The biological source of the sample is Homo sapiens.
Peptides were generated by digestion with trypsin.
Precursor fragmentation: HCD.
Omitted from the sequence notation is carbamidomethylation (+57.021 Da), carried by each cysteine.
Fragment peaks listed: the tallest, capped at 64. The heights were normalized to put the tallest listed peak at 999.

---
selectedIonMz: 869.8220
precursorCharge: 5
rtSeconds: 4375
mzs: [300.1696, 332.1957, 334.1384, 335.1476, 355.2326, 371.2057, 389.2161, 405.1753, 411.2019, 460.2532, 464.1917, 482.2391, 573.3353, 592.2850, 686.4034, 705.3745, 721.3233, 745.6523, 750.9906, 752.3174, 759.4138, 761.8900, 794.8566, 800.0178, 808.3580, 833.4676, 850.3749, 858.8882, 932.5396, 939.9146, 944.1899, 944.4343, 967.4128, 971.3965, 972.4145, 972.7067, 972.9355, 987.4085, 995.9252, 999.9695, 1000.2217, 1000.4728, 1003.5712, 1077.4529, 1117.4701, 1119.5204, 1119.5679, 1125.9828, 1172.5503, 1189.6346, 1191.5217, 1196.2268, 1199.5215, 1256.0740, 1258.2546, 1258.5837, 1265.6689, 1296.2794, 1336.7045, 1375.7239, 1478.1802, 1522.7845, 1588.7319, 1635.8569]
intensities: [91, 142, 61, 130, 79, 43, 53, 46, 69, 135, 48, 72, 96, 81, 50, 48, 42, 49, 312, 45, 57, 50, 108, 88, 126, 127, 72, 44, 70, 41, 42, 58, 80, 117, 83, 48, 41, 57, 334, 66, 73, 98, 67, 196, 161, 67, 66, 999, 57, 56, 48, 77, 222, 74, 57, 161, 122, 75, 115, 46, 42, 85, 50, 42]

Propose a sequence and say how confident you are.
AFIQLWAFDAVKGKCVLFPYGGCQGNGNKFYSEKECR (very strong, 99%)

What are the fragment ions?
internal-LW 300.17, b3 332.20, internal-AFD 334.14, y2 335.15, internal-IQL 355.23, internal-LWA 371.21, internal-FIQ 389.22, internal-AFDA 405.18, b4 460.25, y3 464.19, b5 573.34, y4 592.29, y5 721.32, y19^3 750.99, b6 759.41, y13^2 794.86, y20^3 800.02, y6 808.36, y14-NH3^2 850.37, y14^2 858.89, y16^2 967.41, y17-NH3^2 987.41, y17^2 995.93, y18^2 1077.45, y19-NH3^2 1117.47, y19^2 1125.98, y30^3 1172.55, y31^3 1196.23, y20^2 1199.52, y21^2 1256.07, y32^3 1258.25, y32^3 isotope 1258.58, y25^2 1478.18, y13 1588.73

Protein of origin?
Protein AMBP (AMBP, P02760), residues 298 to 334.

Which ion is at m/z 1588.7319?
The m/z 1588.7319 peak is y13, meaning the last 13 residues (GNGNKFYSEKECR), charge 1+.

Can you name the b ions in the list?
b3, b4, b5 and b6.